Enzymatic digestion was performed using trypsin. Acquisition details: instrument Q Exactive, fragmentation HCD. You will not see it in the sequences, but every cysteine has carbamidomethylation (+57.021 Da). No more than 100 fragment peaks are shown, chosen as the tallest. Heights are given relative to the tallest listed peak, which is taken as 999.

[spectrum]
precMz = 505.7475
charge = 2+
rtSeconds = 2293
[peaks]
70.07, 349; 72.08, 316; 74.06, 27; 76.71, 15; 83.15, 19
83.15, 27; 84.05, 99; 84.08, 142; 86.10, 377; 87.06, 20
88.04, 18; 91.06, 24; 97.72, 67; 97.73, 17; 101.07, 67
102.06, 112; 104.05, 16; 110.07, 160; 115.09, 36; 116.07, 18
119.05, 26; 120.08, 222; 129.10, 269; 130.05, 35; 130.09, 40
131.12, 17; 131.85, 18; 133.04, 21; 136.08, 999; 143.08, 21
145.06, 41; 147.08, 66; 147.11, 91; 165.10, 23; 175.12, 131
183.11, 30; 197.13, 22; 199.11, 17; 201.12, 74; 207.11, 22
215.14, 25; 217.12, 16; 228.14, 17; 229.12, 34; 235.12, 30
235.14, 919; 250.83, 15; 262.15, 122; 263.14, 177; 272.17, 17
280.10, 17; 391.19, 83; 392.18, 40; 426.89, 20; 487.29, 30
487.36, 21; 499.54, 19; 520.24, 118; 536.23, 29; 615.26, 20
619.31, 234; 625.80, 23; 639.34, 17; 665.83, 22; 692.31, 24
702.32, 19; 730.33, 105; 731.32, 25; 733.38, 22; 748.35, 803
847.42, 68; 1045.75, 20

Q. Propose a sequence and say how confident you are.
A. YVEVEESR 99%

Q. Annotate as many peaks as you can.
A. 175.12 (y1), 262.15 (y2), 391.19 (y3), 520.24 (y4), 619.31 (y5), 748.35 (y6), 847.42 (y7), 263.14 (b2), 392.18 (b3), 730.33 (y6-H2O), 731.32 (b6-H2O), 235.14 (a2), 201.12 (internal-VE-CO), 229.12 (internal-VE), 72.08 (immonium V), 84.05 (immonium E-H2O), 102.06 (immonium E), 136.08 (immonium Y)

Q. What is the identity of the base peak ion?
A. The ion observed at m/z 136.08 is immonium Y. It represents the immonium ion of tyrosine.

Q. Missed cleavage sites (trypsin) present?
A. No missed cleavages.